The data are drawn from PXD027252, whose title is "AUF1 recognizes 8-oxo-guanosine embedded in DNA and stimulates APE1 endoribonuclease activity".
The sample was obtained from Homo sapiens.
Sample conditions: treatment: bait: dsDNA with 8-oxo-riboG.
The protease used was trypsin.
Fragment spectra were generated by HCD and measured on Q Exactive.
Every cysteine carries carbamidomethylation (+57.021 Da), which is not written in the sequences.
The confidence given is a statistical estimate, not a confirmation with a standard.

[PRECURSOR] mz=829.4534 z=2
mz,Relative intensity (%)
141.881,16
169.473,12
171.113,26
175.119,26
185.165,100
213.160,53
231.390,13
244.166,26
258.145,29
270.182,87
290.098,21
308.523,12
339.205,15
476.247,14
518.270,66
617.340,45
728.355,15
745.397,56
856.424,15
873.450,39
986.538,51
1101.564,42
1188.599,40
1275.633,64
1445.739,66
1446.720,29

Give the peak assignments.
internal-IG = 171.113 | y1 = 175.119 | a2 = 185.165 | b2 = 213.160 | internal-GLS = 258.145 | b3 = 270.182 | internal-SSD = 290.098 | y6 = 518.270 | y7 = 617.340 | y8 = 745.397 | y9-NH3 = 856.424 | y9 = 873.450 | y10 = 986.538 | y11 = 1101.564 | y12 = 1188.599 | y13 = 1275.633 | y15 = 1445.739

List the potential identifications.
VIGLSSDLQQVGGASAR - confident, 99%

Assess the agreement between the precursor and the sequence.
Referenced to the computed m/z of 829.4470, the error is +7.7 ppm.